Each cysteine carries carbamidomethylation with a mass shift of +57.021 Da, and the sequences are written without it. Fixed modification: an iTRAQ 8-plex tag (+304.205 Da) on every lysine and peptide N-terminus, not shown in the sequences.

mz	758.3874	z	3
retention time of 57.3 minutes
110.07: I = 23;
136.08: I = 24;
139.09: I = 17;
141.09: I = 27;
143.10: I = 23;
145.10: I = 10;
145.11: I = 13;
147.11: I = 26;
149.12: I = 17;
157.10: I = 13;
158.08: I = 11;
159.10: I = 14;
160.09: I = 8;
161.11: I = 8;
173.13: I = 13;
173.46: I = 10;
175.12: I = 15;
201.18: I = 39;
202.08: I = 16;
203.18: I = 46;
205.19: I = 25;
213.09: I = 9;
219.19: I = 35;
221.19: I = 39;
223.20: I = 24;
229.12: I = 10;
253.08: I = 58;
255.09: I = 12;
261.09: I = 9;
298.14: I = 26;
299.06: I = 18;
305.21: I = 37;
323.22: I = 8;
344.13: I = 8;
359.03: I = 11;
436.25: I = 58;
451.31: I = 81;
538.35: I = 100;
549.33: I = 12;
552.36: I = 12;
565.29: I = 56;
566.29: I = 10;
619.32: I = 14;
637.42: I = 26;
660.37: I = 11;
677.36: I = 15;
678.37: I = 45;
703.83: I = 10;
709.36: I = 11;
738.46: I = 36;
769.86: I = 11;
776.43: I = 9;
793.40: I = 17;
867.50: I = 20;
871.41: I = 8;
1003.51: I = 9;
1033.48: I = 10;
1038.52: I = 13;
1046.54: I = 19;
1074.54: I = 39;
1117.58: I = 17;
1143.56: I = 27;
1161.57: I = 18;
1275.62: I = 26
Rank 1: MEIDD[Dehydrated]LASNMETVSK (prob. 85%); or something else (prob. 15%)
Mods: dehydration on D5; Explained intensity: 41%; Neutral mass: 2272.140 Da; Stretches of unproven order: D5-L6
Assignments:
436.25  b1+
451.31  y1+
538.35  y2+
565.29  b2+
637.42  y3+
660.37  b3-H2O+
678.37  b3+
738.46  y4+
793.40  b4+
867.50  y5+
1003.51  b6+
1046.54  a7+
1074.54  b7+
1143.56  b8-H2O+
1161.57  b8+
1275.62  b9+

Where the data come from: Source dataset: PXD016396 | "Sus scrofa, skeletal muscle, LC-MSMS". The sample derives from Sus scrofa domesticus. Conditions of this sample: run type: fraction series; strain: Duroc x Landrace x Large White crossbred; material: longissimus dorsi skeletal muscle; multiplexed diets: control (1.31% lysine), lysine deficiency (0.83% lysine), lysine rescue, pooled reference; fraction: 12. Enzyme: trypsin. Measured on Orbitrap Fusion (HCD).